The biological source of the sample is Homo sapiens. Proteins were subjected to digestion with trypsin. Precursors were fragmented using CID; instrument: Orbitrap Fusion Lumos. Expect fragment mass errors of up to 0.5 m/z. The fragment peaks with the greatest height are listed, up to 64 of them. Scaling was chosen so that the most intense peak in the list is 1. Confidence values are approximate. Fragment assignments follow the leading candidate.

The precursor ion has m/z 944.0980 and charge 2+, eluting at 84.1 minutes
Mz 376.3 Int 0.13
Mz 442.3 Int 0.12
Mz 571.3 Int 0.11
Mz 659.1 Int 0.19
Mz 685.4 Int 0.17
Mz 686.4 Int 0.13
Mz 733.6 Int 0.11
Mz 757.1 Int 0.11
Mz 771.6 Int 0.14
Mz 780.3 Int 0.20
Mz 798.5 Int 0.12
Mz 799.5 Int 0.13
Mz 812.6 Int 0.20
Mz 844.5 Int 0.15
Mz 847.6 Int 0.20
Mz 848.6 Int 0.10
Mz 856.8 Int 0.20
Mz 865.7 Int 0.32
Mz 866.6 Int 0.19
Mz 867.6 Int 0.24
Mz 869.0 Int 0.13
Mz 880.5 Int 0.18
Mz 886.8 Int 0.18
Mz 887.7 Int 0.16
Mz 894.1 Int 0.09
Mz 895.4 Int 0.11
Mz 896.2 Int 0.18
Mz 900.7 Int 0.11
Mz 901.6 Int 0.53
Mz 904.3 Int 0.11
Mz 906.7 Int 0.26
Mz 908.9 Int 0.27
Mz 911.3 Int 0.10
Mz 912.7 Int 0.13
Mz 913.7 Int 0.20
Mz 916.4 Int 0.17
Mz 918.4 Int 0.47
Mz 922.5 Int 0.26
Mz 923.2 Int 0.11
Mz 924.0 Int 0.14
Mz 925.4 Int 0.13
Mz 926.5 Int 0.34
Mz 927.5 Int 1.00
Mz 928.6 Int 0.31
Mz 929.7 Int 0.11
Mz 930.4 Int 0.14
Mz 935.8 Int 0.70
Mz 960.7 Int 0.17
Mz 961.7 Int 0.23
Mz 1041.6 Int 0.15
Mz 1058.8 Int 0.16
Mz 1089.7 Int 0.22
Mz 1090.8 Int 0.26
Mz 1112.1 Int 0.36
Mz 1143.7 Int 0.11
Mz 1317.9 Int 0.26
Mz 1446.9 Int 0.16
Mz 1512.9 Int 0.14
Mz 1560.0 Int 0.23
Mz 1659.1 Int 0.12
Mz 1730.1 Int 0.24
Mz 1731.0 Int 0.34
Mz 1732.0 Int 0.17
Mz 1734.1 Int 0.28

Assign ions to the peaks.
376.3,y1 +K(tmt)
733.6,y2 +K(tmt)
847.6,y3 +N
960.7,y4 +L
1089.7,y5 +E
659.1,y7^2 +NI
442.3,b2 +(tmt)-VL
571.3,b3 +E
685.4,b4 +N
798.5,b5 +I
927.5,b6 +E
780.3,b5-H2O or y9^2
848.6,y3 isotope
928.6,b6 isotope

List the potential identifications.
(tmt)-VLENIELNK(tmt)K(tmt) [99%]

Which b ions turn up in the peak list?
b2, b3, b4, b5 and b6.